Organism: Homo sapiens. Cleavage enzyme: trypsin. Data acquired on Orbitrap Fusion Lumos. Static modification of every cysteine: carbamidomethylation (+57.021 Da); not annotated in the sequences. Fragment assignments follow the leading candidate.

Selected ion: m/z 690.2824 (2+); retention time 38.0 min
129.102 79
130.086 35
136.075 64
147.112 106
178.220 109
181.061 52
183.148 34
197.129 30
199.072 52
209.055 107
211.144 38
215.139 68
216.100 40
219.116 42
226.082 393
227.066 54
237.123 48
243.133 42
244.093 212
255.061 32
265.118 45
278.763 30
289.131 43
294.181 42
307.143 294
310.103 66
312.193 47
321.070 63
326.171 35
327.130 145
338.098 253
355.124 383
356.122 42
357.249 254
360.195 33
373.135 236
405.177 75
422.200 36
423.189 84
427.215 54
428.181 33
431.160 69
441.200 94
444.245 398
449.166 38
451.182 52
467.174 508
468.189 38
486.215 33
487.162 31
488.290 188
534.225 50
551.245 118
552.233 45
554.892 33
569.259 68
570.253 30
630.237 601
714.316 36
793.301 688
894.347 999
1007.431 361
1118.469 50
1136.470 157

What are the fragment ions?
{"894.347": "y6", "793.301": "y5", "630.237": "y4", "467.174": "y3", "226.082": "b2-H2O", "355.124": "b3-H2O", "1007.431": "y7", "307.143": "y2", "373.135": "b3", "244.093": "b2", "1136.470": "y8", "147.112": "y1", "129.102": "y1-H2O", "569.259": "b5-H2O", "215.139": "int. LT", "136.075": "imm(Y)", "321.070": "int. CC", "227.066": "b2-NH3", "1118.469": "y8-H2O", "237.123": "int. TY-CO", "265.118": "int. TY", "289.131": "y2-H2O", "243.133": "int. EL", "216.100": "a2", "449.166": "y3-H2O", "130.086": "y1-NH3", "428.181": "int. TYY", "486.215": "b4", "487.162": "int. YYC", "197.129": "int. LT-H2O"}

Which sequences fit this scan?
  ENELTYYCCK (99%)

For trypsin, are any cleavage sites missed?
It has none.

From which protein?
CD59 glycoprotein (CD59, P13987), residues 81 to 90.